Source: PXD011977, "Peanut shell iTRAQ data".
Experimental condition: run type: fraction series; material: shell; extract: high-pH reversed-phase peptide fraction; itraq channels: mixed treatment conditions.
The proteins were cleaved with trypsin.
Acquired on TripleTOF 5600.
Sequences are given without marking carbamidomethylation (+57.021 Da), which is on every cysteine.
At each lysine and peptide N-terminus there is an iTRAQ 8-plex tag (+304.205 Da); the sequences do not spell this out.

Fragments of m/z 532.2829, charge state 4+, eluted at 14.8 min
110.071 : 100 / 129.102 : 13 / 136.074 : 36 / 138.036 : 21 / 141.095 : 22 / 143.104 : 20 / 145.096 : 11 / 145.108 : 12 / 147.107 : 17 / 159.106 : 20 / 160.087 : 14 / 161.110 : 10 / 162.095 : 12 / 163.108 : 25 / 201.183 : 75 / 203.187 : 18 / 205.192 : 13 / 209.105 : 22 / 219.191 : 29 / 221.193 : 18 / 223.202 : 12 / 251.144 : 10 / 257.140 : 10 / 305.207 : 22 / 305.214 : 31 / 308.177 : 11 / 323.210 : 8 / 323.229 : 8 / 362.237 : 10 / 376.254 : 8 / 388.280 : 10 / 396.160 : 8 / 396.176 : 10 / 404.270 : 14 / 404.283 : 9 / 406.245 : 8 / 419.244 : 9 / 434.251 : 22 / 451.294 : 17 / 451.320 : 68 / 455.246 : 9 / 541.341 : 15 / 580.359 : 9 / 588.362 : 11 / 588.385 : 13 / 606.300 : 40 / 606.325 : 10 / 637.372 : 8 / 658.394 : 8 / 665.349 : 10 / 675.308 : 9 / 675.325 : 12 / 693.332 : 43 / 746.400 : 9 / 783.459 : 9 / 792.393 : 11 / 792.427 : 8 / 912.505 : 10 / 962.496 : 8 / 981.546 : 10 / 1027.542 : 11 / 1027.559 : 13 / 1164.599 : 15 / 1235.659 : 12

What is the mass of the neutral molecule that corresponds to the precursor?
2125.102 Da. Working: subtract the proton mass 1.00728 from the m/z, then multiply by 4.

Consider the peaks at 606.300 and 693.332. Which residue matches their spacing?
Between the peaks lies a gap of 87.032, matching serine (S), for which the residue mass is 87.032.

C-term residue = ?
Lysine (K).

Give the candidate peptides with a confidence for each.
EGDSVVAHFEYHK
Reliability: high
Runners-up: none

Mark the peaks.
110.071	imm. H
136.074	imm. Y
434.251	b1
451.320	y1
588.385	y2
606.300	b3
675.325	b4-H2O
693.332	b4
792.393	b5
962.496	b7
1027.559	y5
1164.599	y6
1235.659	y7